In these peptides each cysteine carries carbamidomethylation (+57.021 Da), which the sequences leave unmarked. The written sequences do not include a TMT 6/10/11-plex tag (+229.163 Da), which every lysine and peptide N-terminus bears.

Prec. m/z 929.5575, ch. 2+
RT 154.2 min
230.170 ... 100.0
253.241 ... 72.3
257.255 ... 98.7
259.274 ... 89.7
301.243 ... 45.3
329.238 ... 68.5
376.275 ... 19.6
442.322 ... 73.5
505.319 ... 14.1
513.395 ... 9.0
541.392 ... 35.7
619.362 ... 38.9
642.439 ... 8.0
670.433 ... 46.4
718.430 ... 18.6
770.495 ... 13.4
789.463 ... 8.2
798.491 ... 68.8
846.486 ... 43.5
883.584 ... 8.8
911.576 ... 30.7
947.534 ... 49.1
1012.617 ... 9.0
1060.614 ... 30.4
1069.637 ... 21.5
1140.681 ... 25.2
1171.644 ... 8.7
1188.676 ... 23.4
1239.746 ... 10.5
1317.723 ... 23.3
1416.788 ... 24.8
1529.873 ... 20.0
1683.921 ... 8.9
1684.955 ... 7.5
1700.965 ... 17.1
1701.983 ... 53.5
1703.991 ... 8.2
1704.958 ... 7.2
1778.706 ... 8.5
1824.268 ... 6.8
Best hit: VLVEQLTGAVNEK (very strong)
Mods: only the fixed ones
Monoisotopic mass: 1857.0977 Da
Error: +1.5 ppm
Intensity explained: 70%
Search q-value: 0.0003
Protein: Cystatin-A/B (MGAL_10B028728, A0A8B6BWY3)
Precursor neutral mass: 1857.100 Da
Peak annotations: 230.170 -> whole tag; 301.243 -> a1; 329.238 -> b1; 376.275 -> y1; 442.322 -> b2; 505.319 -> y2; 513.395 -> a3; 541.392 -> b3; 619.362 -> y3; 642.439 -> a4; 670.433 -> b4; 718.430 -> y4; 770.495 -> a5; 789.463 -> y5; 798.491 -> b5; 846.486 -> y6; 883.584 -> a6; 911.576 -> b6; 947.534 -> y7; 1012.617 -> b7; 1060.614 -> y8; 1069.637 -> b8; 1140.681 -> b9; 1171.644 -> y9-NH3; 1188.676 -> y9; 1239.746 -> b10; 1317.723 -> y10; 1416.788 -> y11; 1529.873 -> y12

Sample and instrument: The material is from Mytilus galloprovincialis. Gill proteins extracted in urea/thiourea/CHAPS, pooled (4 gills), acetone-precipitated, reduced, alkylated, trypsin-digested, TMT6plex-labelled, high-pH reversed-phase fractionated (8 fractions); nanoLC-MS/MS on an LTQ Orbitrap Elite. Recorded for this sample: run type: fraction series; material: gills; mixed conditions: control, solvent control (acetone) and TDCPP 10 µg/L at 7 and 28 days; extract: high pH reversed-phase peptide fraction; fraction: fraction 6. Digest: trypsin. Measured on LTQ Orbitrap Elite.